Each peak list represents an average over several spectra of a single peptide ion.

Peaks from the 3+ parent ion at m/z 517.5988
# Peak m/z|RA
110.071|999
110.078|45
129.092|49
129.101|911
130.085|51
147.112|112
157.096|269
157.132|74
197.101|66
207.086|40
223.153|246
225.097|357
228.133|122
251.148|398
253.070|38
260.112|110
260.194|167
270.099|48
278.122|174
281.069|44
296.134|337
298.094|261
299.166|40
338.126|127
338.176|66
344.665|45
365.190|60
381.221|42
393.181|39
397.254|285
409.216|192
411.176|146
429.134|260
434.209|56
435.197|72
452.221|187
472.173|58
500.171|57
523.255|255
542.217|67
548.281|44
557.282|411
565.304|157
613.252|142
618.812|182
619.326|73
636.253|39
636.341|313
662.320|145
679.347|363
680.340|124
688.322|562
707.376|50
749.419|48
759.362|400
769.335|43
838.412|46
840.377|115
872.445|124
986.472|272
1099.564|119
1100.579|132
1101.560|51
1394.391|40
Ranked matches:
  SKAYQTLAC(cam)MHIK | 0.98
PTMs: carbamidomethylation on C9
Molecular formula: C67H111N19O19S2
Monoisotopic mass: 1549.7745 Da
Bond coverage: 7 of 12
Source protein: Spermatogenesis-associated protein 45 (Spata45, Q9CVW4)
Protein positions: 51-63
Stretches of unproven order: S1-Y4, Q5-T6, C9-M10
Assignments: 147.112 -> y1, 260.194 -> y2, 397.254 -> y3, 688.322 -> y5, 344.665 -> y5++, 759.362 -> y6, 872.445 -> y7, 1101.560 -> y9, 679.347 -> b6, 129.101 -> y1-H2O, 130.085 -> y1-NH3, 662.320 -> b6-NH3, 393.181 -> internal YQT, 429.134 -> internal C(cam)MH, 500.171 -> internal AC(cam)MH, 542.217 -> internal C(cam)MHI, 110.071 -> imm H, 680.340 -> b6 isotope

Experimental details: The analysed material came from Mus musculus. How were the ions fragmented? By HCD.